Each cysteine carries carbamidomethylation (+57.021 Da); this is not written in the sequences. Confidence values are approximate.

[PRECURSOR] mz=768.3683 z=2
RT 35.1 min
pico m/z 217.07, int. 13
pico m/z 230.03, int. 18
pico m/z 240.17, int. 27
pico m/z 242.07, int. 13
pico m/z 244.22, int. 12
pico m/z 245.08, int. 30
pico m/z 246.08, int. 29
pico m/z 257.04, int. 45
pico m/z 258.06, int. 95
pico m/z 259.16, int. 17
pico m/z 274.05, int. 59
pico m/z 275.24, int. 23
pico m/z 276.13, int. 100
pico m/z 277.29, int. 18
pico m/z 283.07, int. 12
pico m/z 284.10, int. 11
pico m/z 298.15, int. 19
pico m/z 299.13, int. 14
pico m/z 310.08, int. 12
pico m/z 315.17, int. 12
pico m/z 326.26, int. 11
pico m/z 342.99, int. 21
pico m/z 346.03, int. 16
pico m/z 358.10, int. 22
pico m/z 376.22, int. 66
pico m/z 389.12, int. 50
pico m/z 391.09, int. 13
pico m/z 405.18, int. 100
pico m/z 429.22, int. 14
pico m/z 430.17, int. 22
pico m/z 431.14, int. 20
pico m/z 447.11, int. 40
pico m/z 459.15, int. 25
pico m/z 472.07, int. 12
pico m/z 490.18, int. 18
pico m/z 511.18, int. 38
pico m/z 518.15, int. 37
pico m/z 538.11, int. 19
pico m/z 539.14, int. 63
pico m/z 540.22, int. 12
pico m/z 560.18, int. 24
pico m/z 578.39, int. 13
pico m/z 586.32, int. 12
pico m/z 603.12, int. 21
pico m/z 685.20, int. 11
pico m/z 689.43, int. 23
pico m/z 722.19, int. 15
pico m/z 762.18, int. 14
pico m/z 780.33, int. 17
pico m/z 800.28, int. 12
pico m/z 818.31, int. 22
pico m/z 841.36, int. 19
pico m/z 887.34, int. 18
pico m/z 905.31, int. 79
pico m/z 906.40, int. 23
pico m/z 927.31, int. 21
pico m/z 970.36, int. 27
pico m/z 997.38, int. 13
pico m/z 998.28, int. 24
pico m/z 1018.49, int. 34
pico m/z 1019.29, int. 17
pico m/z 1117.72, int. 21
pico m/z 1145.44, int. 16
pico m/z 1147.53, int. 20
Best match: ICDELSEELATQK (firm, 99%)
Modifications: only the fixed ones
Formula: C63H106N16O26S
Matched intensity: 36%
Cleavages seen: 9 of 12
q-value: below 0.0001
Neutral mass: 1534.722 Da
Order not fixed by the main ion series: I1-C2, T11-K13
Peak annotations: 257.04 y2-H2O, 274.05 b2, 358.10 y3-H2O, 376.22 y3, 389.12 b3, 429.22 y4-H2O, 430.17 y4-NH3, 447.11 y4, 490.18 a4, 518.15 b4, 560.18 y5, 603.12 a5, 689.43 y6, 818.31 y7, 905.31 y8, 906.40 y8+i, 1018.49 y9, 1147.53 y10

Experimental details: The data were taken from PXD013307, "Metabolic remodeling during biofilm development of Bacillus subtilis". The sample under study is from Bacillus subtilis subsp. subtilis NCIB 3610 = ATCC 6051 = DSM 10. Sample details: strain: NCIB 3610; material: pellicle biofilm cells; time: 32 h. Digestion enzyme: trypsin. Fragmented using HCD. MS2 resolution: low (0.5 m/z tolerance).